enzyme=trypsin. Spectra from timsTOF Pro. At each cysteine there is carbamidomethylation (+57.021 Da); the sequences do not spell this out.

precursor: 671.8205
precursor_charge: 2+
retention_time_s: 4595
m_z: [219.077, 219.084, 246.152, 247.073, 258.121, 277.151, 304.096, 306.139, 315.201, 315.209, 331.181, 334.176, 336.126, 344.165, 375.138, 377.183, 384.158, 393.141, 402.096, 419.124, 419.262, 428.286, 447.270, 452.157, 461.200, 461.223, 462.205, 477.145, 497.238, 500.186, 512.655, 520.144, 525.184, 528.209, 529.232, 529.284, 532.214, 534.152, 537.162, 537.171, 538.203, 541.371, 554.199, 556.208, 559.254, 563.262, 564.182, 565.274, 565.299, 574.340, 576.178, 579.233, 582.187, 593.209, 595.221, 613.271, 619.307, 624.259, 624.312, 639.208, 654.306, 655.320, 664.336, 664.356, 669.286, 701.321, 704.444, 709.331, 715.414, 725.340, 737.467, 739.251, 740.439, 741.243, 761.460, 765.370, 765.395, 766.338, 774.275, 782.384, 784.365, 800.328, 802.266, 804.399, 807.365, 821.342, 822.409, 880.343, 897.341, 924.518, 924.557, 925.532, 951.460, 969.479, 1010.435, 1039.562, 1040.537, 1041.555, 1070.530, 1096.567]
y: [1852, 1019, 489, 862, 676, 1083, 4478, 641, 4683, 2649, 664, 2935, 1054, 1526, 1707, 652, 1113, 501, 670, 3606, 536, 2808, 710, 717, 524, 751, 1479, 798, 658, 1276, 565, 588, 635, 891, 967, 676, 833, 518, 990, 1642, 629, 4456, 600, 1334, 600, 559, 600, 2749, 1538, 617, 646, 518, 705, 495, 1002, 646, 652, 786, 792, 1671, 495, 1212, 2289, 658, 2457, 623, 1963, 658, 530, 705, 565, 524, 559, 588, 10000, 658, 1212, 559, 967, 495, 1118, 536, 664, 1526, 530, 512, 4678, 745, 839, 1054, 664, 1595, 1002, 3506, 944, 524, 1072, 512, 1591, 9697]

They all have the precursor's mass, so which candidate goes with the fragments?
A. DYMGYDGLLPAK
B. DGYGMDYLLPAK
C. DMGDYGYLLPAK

C, namely DMGDYGYLLPAK.

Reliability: secure, 99%
Fragment ions: 761.460 [y(7)] | 1096.567 [y(10)] | 315.201 [y(3)] | 304.096 [b(3)] | 541.371 [y(5)] | 419.124 [b(4)] | 334.176 [internal-GYL] | 428.286 [y(4)] | 704.444 [y(6)] | 219.077 [a(2)] | 639.208 [b(6)] | 384.158 [internal-YGY] | 924.518 [y(8)] | 774.275 [a(7)] | 1010.435 [b(9)-H2O] | 247.073 [b(2)] | 897.341 [b(8)-H2O] | 582.187 [b(5)] | 802.266 [b(7)] | 497.238 [internal-YGYL] | 564.182 [b(5)-H2O] | 393.141 [internal-GDYG]